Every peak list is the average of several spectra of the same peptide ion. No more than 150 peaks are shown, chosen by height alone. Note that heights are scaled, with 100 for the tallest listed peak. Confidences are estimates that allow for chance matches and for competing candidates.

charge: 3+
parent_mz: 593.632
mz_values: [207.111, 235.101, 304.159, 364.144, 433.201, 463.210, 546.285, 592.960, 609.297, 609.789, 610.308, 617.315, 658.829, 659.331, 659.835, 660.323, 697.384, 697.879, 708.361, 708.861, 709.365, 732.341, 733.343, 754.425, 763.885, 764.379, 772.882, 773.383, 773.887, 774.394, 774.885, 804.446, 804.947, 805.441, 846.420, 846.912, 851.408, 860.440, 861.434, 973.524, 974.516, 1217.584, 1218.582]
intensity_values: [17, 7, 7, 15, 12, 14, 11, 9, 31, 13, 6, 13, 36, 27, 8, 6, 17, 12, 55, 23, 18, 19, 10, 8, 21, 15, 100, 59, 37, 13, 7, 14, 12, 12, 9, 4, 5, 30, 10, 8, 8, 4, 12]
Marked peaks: y2 304.159 | y3 433.201 | y4 546.285 | y5 617.315 | y6 732.341 | y7 860.440 | y8 973.524 | y10 1217.584 | y10++ 609.297 | y11++ 658.829 | y12++ 708.361 | y13++ 772.882 | y14++ 846.420 | b2 235.101 | b3 364.144 | b4 463.210 | y13-H2O++ 763.885 | a2 207.111 | y10++ isotope 609.789 | y11++ isotope 659.331 | y11++ 2nd isotope 659.835 | y12++ isotope 708.861 | y12++ 2nd isotope 709.365 | y6 isotope 733.343 | y13-H2O++ isotope 764.379 | y13++ isotope 773.383 | y13++ 2nd isotope 773.887 | y13++ 3rd isotope 774.394 | y14++ isotope 846.912 | y7 isotope 861.434 | y8 isotope 974.516
Sequence: SFEVVDEIKDALEER
Match probability: 0.99
Alternative assignments: -
PTMs: none
Formula: C77H123N19O29
Calculated monoisotopic mass: 1777.8734 Da
Matched intensity: 84%

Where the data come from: Source organism: Zea mays. Fragmentation type: CID.